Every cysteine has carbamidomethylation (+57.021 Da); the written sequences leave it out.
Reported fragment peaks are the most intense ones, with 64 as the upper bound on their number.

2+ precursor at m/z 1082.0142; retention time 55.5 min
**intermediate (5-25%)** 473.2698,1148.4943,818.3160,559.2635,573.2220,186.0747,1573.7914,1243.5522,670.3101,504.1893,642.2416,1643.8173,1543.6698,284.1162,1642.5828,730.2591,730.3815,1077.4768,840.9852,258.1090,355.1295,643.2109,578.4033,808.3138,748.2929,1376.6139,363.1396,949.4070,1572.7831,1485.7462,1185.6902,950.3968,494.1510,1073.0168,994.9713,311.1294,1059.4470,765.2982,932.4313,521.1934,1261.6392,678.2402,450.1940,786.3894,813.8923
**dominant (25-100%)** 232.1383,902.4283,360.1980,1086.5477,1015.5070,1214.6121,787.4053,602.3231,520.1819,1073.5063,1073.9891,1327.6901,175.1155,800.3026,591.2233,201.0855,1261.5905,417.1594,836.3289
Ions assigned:
175.1155,y1 +R
232.1383,y2 +G
360.1980,y3 +Q
602.3231,y5 +EL
730.3815,y6 +Q
787.4053,y7 +G
902.4283,y8 +D
1015.5070,y9 +L
1086.5477,y10 +A
1214.6121,y11 +Q
1327.6901,y12 +I
1485.7462,y14 +SA
1572.7831,y15 +S
1643.8173,y16 +A
994.9713,y19^2 +SEE
520.1819,b5
591.2233,b6 +A
765.2982,b8 +SS
836.3289,b9 +A
949.4070,b10 +I
1077.4768,b11 +Q
1148.4943,b12 +A
1261.5905,b13 +L
1376.6139,b14 +D
813.8923,y16-NH3^2
573.2220,b6-H2O
818.3160,b9-H2O
1059.4470,b11-H2O
1543.6698,b16-H2O
1073.0168,p-H2O^2
1073.5063,p-NH3^2
201.0855,int. EA
258.1090,int. QE
417.1594,int. SEEA
1573.7914,y15 isotope
Peptide call: SSSEEASSAIQALDGQELQGR (prob. 0.99)
Theoretical neutral mass: 2162.0087 Da | Error: +2.4 ppm | Matched intensity: 68% | Protein match: Glycine-rich RNA-binding protein 2 (L484_007114, W9RRE1) | Location: 92-112 | Cleavage: one end was not made by the enzyme

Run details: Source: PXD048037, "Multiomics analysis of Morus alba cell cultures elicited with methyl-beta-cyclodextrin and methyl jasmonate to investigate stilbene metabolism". Material from Morus alba was analysed. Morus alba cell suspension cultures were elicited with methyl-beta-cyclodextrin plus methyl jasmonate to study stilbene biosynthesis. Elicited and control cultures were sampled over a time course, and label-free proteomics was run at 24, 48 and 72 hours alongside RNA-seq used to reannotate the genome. Conditions of this sample: material: suspension culture cells; extract: total protein, phenol extraction, tryptic digest. Protein digestion was performed with trypsin. The measurements used 6550 iFunnel Q-TOF LC/MS as the mass spectrometer and CID for fragmentation.